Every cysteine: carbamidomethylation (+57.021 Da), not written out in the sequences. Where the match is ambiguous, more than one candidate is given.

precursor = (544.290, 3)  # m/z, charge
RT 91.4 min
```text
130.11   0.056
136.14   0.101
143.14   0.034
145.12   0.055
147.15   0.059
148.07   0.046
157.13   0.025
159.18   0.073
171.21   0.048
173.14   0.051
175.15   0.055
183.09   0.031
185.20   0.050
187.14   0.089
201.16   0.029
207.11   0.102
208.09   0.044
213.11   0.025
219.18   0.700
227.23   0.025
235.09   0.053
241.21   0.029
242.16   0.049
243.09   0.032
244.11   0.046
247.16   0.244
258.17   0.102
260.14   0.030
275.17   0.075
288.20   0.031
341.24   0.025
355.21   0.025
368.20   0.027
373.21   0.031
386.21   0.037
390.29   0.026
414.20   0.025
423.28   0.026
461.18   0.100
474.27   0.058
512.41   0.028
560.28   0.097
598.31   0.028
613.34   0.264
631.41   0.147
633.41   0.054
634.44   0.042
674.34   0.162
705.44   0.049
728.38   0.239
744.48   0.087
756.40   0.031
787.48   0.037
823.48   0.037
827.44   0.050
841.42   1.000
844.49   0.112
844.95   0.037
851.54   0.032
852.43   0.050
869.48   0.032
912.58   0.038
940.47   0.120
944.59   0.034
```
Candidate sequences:
- ATSVGEAASLLAVADQK (very high, 99%)
Modified residues: none
Molecular formula: C69H119N19O26
Calculated monoisotopic mass: 1629.8574 Da
Share of listed intensity explained: 24%
Source protein: Uncharacterized protein (AB1Y20_012707, A0AB34ILC9)
Observed mass: 1629.848 Da
Order not fixed by the main ion series: A1-T2, V4-A8, S9-L10
Assigned peaks: 613.34 y6-H2O, 631.41 y6, 258.17 y2-NH3, 461.18 y4, 560.28 y5, 744.48 y7, 275.17 y2, 147.15 y1, 130.11 y1-NH3, 145.12 a2, 173.14 b2, 242.16 b3-H2O, 944.59 y9, 869.48 b10-H2O, 756.40 b9-H2O, 260.14 b3, 598.31 b7-H2O, 390.29 y3, 341.24 b4-H2O

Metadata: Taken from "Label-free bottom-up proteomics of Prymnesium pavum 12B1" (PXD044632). The sample was obtained from Prymnesium parvum. Experimental condition: strain: 12B1; material: lyophilized cell pellet; extract: tryptic peptides (urea/SDS lysate). The peptides result from digestion with trypsin. The instrument was Orbitrap Fusion, and the fragmentation method was HCD. The fragment scans are low resolution (about ±0.5 m/z).